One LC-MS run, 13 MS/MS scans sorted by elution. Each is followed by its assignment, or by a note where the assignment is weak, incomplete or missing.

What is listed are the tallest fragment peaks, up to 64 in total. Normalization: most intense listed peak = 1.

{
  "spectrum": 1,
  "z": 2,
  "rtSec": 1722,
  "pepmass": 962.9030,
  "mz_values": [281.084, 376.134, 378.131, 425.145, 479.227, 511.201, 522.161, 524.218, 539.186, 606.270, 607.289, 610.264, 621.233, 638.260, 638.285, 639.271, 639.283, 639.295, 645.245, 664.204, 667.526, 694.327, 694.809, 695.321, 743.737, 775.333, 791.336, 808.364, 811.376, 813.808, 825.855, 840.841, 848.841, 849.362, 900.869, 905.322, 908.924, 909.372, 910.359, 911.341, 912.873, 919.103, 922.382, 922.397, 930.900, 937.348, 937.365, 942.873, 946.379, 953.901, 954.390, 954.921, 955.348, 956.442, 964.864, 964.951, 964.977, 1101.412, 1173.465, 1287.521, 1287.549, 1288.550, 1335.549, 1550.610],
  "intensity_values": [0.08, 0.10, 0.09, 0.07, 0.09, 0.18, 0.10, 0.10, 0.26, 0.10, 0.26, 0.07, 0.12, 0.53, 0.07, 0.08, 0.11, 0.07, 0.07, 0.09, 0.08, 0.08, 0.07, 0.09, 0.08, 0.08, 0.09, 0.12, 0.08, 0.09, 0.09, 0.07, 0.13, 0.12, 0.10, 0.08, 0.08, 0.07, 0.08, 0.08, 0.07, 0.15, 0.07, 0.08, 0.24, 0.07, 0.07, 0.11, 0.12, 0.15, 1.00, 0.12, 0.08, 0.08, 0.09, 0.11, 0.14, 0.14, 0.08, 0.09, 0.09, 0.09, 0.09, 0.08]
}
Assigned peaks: {"y4": 479.227, "y5 +Q": 607.289, "y6 +S": 694.327, "y7 +N": 808.364, "b7": 954.390, "y7-NH3": 791.336, "b7-NH3": 937.348, "p-CH4SO^2": 930.900, "p-H2O^2": 953.901}
What it could be: {"NNM(+31.99)YVNWYNSQNM(+15.99)AK": 0.20, "NNMYVNW(+31.99)YNSQNM(+15.99)AK": 0.20}
The site of the modification is ambiguous.
Precursor neutral mass: 1923.791 Da

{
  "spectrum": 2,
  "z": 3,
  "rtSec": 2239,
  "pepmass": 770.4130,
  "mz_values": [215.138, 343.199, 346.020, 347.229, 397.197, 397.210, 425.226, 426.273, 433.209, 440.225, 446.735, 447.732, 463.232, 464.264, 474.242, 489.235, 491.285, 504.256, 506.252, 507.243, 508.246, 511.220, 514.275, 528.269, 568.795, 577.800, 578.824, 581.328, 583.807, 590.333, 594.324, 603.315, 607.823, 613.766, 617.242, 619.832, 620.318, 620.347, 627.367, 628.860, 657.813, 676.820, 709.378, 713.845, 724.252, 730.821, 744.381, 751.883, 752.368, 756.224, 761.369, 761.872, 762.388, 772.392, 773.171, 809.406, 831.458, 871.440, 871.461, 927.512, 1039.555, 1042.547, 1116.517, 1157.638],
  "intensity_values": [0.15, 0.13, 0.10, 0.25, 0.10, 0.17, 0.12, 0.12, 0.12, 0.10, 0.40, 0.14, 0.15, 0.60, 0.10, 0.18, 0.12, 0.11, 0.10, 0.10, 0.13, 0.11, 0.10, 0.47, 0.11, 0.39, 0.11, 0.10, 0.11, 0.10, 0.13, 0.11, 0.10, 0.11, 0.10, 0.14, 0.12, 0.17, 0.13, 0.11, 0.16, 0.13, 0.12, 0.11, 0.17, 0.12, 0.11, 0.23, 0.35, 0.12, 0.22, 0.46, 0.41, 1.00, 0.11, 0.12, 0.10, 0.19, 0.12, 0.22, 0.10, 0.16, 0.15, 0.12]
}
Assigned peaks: {"y3 +LSK": 347.229, "y8": 927.512, "y8^2": 464.264, "y9 +D": 1042.547, "y12^2 +YVL": 709.378, "y15^2 +PQV": 871.461, "b7^2": 397.197, "b8^2 +V": 446.735, "b9^2 +Y": 528.269, "b10^2 +V": 577.800, "b10-H2O^2": 568.795}
What it could be: {"(+57.02)-GPAREPQVYVLDPPKEELSK": 0.35}
Precursor neutral mass: 2308.217 Da

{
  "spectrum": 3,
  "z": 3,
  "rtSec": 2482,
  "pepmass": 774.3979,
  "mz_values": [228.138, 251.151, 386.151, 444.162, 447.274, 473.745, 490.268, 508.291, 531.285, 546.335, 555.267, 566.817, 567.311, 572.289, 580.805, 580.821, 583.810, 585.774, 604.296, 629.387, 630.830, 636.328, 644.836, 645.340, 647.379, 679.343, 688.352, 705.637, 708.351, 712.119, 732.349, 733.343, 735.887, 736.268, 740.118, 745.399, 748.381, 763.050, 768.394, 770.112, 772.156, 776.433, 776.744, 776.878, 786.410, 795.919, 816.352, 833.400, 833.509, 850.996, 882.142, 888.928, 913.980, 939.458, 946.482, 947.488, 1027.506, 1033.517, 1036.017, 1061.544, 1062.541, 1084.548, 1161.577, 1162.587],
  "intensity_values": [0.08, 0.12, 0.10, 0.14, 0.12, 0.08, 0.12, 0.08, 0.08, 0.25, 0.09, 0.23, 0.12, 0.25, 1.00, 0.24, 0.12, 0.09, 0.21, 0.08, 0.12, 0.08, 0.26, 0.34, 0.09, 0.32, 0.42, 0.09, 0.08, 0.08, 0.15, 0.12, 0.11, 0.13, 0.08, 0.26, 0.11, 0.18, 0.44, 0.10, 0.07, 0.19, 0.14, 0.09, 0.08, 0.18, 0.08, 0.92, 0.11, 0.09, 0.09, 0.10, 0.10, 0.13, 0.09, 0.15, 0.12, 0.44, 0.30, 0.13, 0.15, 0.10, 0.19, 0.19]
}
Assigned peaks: {"y6": 604.296, "y7 +Q": 732.349, "y8 +T": 833.400, "y9 +L": 946.482, "y9^2": 473.745, "y10 +S": 1033.517, "y11 +Q": 1161.577, "y12^2 +V": 630.830, "y20^2": 1036.017, "b2 +HI": 251.151, "b4 +PV": 447.274, "b5 +V": 546.335, "b6 +T": 647.379, "b9 +QGS(+27.99)": 947.488, "b10 +N": 1061.544, "b11^2 +V": 580.805, "b12^2 +Q": 644.836, "b13^2 +S": 688.352, "y20-NH3^2": 1027.506, "b6-H2O": 629.387, "b11-NH3^2": 572.289, "b12-NH3^2": 636.328, "b13-H2O^2": 679.343, "b14-H2O^2": 735.887, "b15-H2O^2": 786.410, "p-H2O^3": 768.394, "b12^2+i": 645.340, "b10+i": 1062.541, "y11+i": 1162.587}
What it could be: {"HIPVVTQGS(+27.99)NVQSLTQDDGVAK": 0.80, "HIPVVT(+27.99)QGSNVQSLTQDDGVAK": 0.05}
The site of the modification is ambiguous.
From protein: Complement C3 (C3, Q2UVX4)
Precursor neutral mass: 2320.172 Da

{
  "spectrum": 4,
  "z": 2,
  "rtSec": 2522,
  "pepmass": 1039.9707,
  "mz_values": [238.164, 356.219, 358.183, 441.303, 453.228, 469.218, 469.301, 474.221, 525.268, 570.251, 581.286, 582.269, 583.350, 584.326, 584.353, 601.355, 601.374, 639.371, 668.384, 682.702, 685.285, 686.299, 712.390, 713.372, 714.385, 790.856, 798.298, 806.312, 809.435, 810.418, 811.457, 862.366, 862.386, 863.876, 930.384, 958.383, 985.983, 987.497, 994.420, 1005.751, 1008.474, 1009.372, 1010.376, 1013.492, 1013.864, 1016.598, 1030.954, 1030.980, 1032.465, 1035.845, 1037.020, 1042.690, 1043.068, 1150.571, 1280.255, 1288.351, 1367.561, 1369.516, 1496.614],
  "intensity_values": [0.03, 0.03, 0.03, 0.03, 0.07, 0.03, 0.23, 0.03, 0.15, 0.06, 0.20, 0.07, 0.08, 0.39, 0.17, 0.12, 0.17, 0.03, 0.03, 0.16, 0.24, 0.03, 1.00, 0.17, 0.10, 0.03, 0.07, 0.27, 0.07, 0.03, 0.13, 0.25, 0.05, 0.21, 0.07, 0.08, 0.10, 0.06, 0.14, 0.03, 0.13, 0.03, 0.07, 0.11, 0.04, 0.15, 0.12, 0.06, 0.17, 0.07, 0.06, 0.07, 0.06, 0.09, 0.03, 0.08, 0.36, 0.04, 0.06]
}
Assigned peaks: {"y4": 474.221, "y6 +DP": 686.299, "y8 +DE": 930.384, "y12": 1367.561, "y15^2 +LDQ": 862.366, "b3 +LLE": 356.219, "b4 +L": 469.301, "b5 +D": 584.326, "b6 +Q": 712.390, "b7 +P": 809.435, "p-H2O^2": 1030.980}
What it could be: {"LLELDQPPQDDEDPDSPK(+27.99)": 0.20, "LLELDQPPQDDEDPDS(+27.99)PK": 0.15}
The site of the modification is ambiguous.
Precursor neutral mass: 2077.927 Da

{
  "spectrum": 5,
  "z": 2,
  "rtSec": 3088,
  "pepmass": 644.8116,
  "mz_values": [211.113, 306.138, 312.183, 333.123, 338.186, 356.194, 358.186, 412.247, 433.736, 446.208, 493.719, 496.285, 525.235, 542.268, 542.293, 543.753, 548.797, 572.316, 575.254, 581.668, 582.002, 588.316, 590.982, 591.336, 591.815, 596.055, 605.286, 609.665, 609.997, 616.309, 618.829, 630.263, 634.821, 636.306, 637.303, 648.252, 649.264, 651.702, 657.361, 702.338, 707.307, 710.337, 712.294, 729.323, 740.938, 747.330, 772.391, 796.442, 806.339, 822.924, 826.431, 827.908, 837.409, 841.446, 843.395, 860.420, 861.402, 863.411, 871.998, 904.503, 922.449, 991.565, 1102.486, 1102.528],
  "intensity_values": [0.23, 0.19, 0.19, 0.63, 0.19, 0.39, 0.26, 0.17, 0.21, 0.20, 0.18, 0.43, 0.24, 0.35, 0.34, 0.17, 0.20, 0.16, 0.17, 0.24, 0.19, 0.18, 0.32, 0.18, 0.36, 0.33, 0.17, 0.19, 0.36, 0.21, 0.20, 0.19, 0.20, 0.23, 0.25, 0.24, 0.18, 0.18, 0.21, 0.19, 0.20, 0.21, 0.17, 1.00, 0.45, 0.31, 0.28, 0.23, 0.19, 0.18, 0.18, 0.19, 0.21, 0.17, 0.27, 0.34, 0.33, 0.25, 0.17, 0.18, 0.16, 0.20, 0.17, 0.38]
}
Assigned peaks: {"y5": 542.293, "b2 +NW(+31.99)": 333.123, "b3 +I": 446.208, "b5 +DS": 648.252, "b6 +V": 747.330, "b7 +I": 860.420, "b9 +NQ": 1102.528, "b5-H2O": 630.263, "b6-H2O": 729.323, "b7-NH3": 843.395, "p-NH3^2": 636.306, "int. INQ": 356.194}
What it could be: {"NW(+31.99)IDSVINQPA": 0.90}
Modifications: dioxidation on W2
Calculated monoisotopic mass: 1287.6095 Da
From protein: Azurocidin (AZU1, A0AAA9RU90)
Precursor neutral mass: 1287.609 Da

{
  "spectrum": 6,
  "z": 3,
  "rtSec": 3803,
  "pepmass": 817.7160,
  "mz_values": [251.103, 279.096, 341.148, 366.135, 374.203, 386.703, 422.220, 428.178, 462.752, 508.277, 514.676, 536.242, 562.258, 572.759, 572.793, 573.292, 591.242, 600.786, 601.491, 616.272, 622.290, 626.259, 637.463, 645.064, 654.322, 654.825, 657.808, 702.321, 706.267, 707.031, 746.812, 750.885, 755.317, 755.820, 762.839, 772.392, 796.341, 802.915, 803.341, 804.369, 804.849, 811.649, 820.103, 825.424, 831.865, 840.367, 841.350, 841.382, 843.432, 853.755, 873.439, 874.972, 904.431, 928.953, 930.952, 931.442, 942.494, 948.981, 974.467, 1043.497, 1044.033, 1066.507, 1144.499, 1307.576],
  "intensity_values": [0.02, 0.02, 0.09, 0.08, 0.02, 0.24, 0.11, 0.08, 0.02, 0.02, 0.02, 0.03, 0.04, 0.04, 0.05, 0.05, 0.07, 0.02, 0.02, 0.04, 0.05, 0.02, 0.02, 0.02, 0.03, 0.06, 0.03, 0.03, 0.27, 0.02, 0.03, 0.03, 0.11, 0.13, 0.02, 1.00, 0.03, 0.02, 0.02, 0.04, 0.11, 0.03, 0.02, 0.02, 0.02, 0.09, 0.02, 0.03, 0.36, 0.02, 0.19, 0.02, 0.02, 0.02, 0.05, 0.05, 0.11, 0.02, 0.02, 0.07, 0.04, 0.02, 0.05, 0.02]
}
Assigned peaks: {"y5": 562.258, "y7 +PL": 772.392, "y7^2": 386.703, "y8 +A": 843.432, "y8^2": 422.220, "y9 +V": 942.494, "y10^2 +W(+15.99)": 572.793, "y11^2 +Y": 654.322, "y16^2": 873.439, "y17^2 +D": 930.952, "y19^2 +PQ": 1043.497, "b2 +DY": 279.096, "b3 +S": 366.135, "b5 +PQ": 591.242, "b6 +D": 706.267, "b11": 1144.499, "b12 +Y": 1307.576, "y8-H2O": 825.424, "y9-H2O^2": 462.752, "a2": 251.103, "int. PQD": 341.148, "int. SPQD": 428.178, "y10^2+i": 573.292}
What it could be: {"DYSPQDPGNGLYW(+15.99)VAPLNTDGR": 0.40}
Precursor neutral mass: 2450.126 Da

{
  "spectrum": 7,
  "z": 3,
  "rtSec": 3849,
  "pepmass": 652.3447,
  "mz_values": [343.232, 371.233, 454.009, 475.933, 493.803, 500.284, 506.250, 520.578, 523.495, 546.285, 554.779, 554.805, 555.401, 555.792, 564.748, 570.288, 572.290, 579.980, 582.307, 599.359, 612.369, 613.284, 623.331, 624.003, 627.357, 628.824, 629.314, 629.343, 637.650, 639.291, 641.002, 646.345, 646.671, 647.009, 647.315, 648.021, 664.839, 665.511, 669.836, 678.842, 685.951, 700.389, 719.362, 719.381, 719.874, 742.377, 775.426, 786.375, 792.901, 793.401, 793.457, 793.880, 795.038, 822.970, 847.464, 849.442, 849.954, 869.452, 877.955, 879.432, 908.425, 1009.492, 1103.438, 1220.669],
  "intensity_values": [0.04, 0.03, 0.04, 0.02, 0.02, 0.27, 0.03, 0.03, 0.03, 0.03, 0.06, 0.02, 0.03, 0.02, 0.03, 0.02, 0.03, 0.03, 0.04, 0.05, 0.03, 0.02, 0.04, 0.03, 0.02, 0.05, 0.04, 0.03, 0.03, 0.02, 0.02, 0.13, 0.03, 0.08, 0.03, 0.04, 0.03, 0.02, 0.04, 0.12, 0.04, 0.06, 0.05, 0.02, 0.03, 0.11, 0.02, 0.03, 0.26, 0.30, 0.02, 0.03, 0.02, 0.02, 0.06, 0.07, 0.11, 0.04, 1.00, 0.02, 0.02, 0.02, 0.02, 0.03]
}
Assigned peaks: {"y4": 500.284, "y6 +TV": 700.389, "y7 +F": 847.464, "y10^2 +H(+57.02)IV": 627.357, "y12^2 +DD": 742.377, "y13^2 +T": 792.901, "y14^2 +L": 849.442, "y15^2 +G": 877.955, "y16^3 +L": 623.331, "b4": 371.233, "b9": 1009.492, "b10^2 +V": 554.779, "b12^2 +FT": 678.842, "y15-NH3^2": 869.452, "b12-H2O^2": 669.836, "a4": 343.232, "p-H2O^3": 646.345, "p-NH3^3": 646.671, "y13^2+i": 793.401}
What it could be: {"SLGLTDDH(+57.02)IVFTVPIDR": 0.70}
Precursor neutral mass: 1954.012 Da

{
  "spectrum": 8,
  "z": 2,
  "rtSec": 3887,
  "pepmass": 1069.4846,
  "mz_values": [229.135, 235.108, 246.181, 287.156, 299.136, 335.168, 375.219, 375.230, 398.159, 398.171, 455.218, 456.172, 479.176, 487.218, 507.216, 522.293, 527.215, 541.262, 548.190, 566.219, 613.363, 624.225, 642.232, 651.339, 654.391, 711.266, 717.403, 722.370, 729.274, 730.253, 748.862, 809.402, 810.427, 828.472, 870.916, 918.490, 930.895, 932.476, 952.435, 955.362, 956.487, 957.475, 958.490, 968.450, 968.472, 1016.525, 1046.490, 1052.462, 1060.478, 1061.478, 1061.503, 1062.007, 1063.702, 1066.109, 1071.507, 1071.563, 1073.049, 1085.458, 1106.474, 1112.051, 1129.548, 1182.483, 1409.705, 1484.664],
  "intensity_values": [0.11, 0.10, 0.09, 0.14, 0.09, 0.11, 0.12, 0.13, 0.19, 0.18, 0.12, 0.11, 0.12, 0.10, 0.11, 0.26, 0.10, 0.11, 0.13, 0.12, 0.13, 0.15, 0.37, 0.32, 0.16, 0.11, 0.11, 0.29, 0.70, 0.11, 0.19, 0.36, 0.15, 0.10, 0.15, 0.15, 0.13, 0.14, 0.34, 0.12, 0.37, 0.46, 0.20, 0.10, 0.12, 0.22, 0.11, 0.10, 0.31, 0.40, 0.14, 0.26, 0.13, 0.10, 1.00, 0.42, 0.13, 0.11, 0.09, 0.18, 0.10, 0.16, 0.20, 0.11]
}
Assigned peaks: {"y2 +VK": 246.181, "y3 +E": 375.219, "y4 +F": 522.293, "y5 +E": 651.339, "y6 +A": 722.370, "y7 +S": 809.402, "y8 +F": 956.487, "y12": 1409.705, "y13^2 +S": 748.862, "y15^2 +ED": 870.916, "y16^2 +Y": 952.435, "b2 +AY": 235.108, "b3 +Y": 398.171, "b4 +E": 527.215, "b5 +D": 642.232, "b6 +S": 729.274, "b8 +PQ(+0.98)": 955.362, "b10 +QV": 1182.483, "b5-H2O": 624.225, "b6-H2O": 711.266, "p-H2O^2": 1060.478}
What it could be: {"AYYEDSPQ(+0.98)QVFSAEFEVK": 0.65, "AYYEDSPQQ(+0.98)VFSAEFEVK": 0.30}
The site of the modification is ambiguous.
From protein: Complement C3 (C3, Q2UVX4)
Precursor neutral mass: 2136.955 Da

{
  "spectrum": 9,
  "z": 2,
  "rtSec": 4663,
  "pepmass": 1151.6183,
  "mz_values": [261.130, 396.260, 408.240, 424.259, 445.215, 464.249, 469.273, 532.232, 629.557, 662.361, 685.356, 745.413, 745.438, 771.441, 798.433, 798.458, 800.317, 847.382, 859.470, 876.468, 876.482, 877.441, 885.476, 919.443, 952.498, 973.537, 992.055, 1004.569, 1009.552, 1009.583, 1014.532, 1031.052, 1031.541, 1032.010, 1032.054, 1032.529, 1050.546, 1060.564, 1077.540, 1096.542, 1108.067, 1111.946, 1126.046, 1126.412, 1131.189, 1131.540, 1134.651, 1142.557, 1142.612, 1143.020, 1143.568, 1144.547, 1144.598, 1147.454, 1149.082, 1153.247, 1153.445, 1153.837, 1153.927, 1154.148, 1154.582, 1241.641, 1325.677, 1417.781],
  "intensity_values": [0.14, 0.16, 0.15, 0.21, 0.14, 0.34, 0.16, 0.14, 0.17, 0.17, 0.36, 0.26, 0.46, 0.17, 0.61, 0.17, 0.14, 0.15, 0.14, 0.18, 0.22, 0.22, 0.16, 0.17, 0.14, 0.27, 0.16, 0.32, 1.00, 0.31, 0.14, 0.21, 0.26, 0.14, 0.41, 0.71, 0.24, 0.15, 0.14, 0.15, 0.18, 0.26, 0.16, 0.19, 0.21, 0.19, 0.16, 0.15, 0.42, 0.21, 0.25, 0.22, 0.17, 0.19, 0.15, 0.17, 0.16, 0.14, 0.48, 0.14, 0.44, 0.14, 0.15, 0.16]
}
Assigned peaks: {"y4": 464.249, "y7 +PAL": 745.413, "y9 +VE": 973.537, "y10 +S": 1060.564, "y13 +FPL": 1417.781, "y20^2": 1031.052, "b5": 469.273, "b7 +SQ(+0.98)": 685.356, "b8 +L": 798.433, "b9 +S": 885.476, "b10 +F": 1032.529, "b10-H2O": 1014.532, "p-H2O^2": 1142.612}
What it could be: {"LQGGLSQ(+0.98)LSFPLSVEPALGPYK": 0.45, "LQ(+0.98)GGLSQLSFPLSVEPALGPYK": 0.10}
The site of the modification is ambiguous.
Precursor neutral mass: 2301.222 Da

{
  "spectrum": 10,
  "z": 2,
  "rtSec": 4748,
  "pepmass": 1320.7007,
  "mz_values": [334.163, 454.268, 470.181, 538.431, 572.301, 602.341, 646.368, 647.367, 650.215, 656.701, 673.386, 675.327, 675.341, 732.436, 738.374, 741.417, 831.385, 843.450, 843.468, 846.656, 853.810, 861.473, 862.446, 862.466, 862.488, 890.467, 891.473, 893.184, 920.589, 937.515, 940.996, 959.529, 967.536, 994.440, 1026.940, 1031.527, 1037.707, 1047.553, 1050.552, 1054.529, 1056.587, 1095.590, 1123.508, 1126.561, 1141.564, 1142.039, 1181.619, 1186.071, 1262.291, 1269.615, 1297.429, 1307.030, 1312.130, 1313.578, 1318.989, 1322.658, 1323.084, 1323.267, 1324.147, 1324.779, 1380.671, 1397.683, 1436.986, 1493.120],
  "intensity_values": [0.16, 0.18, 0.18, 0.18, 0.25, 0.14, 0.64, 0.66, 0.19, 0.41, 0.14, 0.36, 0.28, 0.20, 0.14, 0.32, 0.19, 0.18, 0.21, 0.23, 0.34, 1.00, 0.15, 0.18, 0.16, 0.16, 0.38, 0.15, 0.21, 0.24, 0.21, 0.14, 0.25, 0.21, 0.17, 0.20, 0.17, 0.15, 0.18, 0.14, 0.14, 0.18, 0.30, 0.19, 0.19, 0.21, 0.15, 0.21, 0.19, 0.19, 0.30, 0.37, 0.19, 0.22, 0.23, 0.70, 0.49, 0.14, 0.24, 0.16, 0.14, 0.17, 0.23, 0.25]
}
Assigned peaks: {"y5": 646.368, "y16^2": 890.467, "y17^2 +T": 940.996, "b6": 673.386, "b8 +ST": 861.473, "y22-H2O^2": 1181.619, "b8-H2O": 843.468}
What it could be: {"IFGLLESTPPPPDLN(+0.98)STTIPLNFR": 0.40}
Precursor neutral mass: 2639.387 Da

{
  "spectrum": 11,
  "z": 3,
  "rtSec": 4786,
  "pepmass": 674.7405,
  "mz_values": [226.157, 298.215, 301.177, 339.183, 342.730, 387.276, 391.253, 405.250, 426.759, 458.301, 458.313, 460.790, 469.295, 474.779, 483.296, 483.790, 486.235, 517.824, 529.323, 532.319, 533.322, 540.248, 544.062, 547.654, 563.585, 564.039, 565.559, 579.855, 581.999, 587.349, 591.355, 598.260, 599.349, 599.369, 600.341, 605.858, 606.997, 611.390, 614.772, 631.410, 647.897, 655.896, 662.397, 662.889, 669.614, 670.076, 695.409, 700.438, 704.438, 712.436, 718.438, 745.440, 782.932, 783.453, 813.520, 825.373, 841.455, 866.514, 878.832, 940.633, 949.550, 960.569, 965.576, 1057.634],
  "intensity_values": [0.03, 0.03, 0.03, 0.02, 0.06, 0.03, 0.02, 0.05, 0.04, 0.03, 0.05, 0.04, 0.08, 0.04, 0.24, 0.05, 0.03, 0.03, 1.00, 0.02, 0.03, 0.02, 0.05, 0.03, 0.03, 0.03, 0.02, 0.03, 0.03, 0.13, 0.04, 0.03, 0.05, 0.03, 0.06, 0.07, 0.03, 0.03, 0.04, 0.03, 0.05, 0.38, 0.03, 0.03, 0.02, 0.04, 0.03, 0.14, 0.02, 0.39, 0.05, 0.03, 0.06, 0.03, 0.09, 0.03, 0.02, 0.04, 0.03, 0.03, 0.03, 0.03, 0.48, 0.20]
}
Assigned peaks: {"y3 +LVR": 387.276, "y4 +A": 458.313, "y5 +Q(+0.98)": 587.349, "y6 +L": 700.438, "y7 +L": 813.520, "y8 +F": 960.569, "y9 +P": 1057.634, "y9^2": 529.323, "y12^2 +PGV": 655.896, "b5": 599.349, "b6 +I": 712.436, "b7^2 +P": 405.250, "b8 +G": 866.514, "b9 +V": 965.576, "b9^2": 483.296, "b13^2": 718.438, "b6-NH3": 695.409, "b9-NH3^2": 474.779, "int. PFLLQ(+0.98)": 600.341}
What it could be: {"TKQQLIPGVPFLLQ(+0.98)ALVR": 0.99}
Modifications: deamidation on Q14
Calculated monoisotopic mass: 2021.2037 Da
Precursor neutral mass: 2021.200 Da

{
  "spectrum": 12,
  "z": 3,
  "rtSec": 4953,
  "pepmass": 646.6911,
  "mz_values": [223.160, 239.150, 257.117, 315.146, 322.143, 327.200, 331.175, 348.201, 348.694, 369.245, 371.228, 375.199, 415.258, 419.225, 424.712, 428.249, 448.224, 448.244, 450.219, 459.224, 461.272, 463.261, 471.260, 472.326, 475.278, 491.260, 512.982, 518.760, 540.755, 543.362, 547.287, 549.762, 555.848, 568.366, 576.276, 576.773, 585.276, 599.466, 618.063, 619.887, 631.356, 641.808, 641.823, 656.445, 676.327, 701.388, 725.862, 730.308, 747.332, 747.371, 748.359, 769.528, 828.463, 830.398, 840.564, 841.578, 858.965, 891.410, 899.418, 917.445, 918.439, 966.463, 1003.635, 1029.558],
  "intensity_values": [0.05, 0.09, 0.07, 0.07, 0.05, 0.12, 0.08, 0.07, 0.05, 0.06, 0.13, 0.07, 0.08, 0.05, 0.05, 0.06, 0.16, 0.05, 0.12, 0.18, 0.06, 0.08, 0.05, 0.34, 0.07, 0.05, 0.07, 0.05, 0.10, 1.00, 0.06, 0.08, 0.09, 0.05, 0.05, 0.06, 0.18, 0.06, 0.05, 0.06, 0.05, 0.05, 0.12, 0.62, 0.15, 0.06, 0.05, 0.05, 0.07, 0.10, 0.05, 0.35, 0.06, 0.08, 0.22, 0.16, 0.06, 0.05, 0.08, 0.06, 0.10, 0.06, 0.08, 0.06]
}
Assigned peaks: {"y4": 472.326, "y5 +A": 543.362, "y6 +L": 656.445, "y7 +L": 769.528, "y8 +A": 840.564, "y9 +Y": 1003.635, "b3 +(+57.02)-LYN": 448.224, "b4 +V": 547.287, "b5 +E": 676.327, "b6 +A": 747.371, "b7-H2O": 830.398, "b8-H2O": 917.445}
What it could be: {"(+57.02)-LYNVEATSYALLALLAR": 0.60}
Precursor neutral mass: 1937.051 Da

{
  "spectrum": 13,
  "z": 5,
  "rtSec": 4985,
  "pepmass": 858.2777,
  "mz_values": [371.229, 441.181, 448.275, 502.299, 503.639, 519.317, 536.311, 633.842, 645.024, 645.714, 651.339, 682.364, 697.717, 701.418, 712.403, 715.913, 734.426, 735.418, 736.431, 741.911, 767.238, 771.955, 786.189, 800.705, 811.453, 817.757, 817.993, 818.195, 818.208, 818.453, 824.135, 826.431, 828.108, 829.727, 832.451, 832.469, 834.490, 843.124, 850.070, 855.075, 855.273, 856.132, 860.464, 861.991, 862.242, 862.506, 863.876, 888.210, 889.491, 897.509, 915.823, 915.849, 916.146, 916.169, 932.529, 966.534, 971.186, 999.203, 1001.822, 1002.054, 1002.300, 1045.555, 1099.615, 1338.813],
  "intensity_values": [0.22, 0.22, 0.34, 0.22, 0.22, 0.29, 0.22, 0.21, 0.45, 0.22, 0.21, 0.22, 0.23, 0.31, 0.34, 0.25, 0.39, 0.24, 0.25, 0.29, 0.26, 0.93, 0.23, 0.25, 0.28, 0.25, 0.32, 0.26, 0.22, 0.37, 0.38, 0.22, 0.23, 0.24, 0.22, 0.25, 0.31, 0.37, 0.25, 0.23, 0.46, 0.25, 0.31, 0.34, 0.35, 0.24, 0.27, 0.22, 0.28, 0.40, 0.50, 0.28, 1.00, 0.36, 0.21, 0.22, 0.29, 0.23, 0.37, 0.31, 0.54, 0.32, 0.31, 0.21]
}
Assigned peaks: no assignments
What it could be: unidentified
Precursor neutral mass: 4286.352 Da

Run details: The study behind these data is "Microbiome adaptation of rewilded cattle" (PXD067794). Derived from Bos taurus. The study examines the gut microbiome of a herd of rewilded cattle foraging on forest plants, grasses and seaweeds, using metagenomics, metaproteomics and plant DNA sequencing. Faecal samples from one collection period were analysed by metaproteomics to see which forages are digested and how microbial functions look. Digestion was done with trypsin. Instrument: timsTOF Pro.